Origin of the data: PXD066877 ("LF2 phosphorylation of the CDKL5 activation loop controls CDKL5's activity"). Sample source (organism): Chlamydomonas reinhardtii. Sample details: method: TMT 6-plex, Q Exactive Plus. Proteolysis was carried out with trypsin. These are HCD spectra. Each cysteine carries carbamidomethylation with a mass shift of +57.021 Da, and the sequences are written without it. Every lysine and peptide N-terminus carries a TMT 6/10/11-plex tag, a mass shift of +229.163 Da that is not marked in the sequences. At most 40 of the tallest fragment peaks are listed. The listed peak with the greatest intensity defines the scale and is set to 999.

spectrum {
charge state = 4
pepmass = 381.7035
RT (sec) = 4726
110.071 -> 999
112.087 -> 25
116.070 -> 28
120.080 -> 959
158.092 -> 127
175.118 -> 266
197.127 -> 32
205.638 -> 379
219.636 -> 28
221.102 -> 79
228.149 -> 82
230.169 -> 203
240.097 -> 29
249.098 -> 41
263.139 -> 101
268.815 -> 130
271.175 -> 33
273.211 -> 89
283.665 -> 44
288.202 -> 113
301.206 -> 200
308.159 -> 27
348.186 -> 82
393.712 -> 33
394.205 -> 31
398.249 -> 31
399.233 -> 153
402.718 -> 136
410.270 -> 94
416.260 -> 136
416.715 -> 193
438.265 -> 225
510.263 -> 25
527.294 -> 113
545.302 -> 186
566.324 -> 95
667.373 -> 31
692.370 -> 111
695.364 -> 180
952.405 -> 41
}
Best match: AHQEHFEQIR
P(correct): 99%
Theoretical neutral mass: 1522.7844 Da | Precursor mass error: +0.3 ppm | Taxon: Chlamydomonas reinhardtii | Neutral mass: 1522.785 Da
Explained peaks: immonium H = 110.071 | immonium R-NH3 = 112.087 | immonium F = 120.080 | y1-NH3 = 158.092 | y1 = 175.118 | b2 2+ = 219.636 | intact tag = 230.169 | y2-NH3 = 271.175 | a1 = 273.211 | b3 2+ = 283.665 | y2 = 288.202 | b1 = 301.206 | b4 2+ = 348.186 | y3-H2O = 398.249 | y3-NH3 = 399.233 | a2 = 410.270 | y3 = 416.260 | b5 2+ = 416.715 | b2 = 438.265 | y4-H2O = 527.294 | y4 = 545.302 | b3 = 566.324 | a4 = 667.373 | y5 = 692.370 | b4 = 695.364